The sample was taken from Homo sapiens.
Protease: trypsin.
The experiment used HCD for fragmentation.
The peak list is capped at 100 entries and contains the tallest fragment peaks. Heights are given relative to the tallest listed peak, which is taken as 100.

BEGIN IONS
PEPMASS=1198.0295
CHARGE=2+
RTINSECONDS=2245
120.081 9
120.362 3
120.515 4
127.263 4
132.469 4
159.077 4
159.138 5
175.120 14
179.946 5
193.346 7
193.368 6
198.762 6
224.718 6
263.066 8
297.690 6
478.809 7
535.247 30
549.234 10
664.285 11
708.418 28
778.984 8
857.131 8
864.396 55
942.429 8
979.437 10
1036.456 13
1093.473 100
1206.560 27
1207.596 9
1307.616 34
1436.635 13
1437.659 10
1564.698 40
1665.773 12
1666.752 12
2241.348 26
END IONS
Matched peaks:
120.081	imm. F
159.077	int(SA)
175.120	y1
535.247	y5
549.234	b6-H2O
664.285	y6
864.396	y8
979.437	y9
1036.456	y10
1093.473	y11
1206.560	y12
1307.616	y13
1436.635	y14
1564.698	y16
1665.773	y17
Best candidate: FSSSASYTGAETLGGN[Deamidated]TVESTGDR
Est. probability: 99%
Modified residues: deamidation on N16 | Intensity explained: 68% | Bond coverage: 12 of 23 | Source protein: Tumor necrosis factor receptor superfamily member 27 (EDA2R, Q9HAV5) | Protein positions: 262-285 | Observed mass: 2394.044 Da | Order not fixed by the main ion series: F1-Y7, G9-A10, T17-V18, S20-D23